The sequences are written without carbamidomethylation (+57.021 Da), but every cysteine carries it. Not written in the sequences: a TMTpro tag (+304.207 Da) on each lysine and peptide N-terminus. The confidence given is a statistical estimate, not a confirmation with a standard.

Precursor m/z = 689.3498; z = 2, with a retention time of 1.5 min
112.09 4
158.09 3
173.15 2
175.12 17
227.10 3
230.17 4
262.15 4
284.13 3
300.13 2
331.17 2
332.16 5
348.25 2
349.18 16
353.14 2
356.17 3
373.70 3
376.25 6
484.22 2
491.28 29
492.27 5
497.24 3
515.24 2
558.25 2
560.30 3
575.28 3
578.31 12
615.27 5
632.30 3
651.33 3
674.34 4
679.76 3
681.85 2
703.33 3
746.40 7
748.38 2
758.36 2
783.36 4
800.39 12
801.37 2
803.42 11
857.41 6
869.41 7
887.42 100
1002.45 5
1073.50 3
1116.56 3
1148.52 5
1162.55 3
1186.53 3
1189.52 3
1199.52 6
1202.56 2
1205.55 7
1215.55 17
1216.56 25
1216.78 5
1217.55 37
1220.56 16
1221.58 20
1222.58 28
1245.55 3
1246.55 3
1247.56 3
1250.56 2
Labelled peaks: y_1 175.12; y_2 262.15; y_3 349.18; y_5 575.28; y_6 632.30; y_7 703.33; y_8 800.39; y_9 887.42; y_10 1002.45; b_1 376.25; b_2 491.28; b_3 578.31; b_5 746.40; b_6 803.42; b_9 1116.56; y_1-17 158.09; y_3-18 331.17; y_3-17 332.16; y_5-17 558.25; y_6-17 615.27; y_8-17 783.36; y_9-18 869.41; b_3-18 560.30; a_1 348.25; int(PE) 227.10; int(GPE) 284.13; imm. R-17 112.09
Ranking:
1. ADSPAGPESSR (0.99)
Modified residues: only the fixed ones
Error: -0.4 ppm
Share of listed intensity explained: 53%
From protein: Centrosomal protein of 170 kDa protein B (CEP170B, Q9Y4F5)
Protein positions: 709-719
Organism: Homo sapiens

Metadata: The biological source of the sample is Homo sapiens. Proteolysis: trypsin. Data were collected with HCD fragmentation on Orbitrap Astral.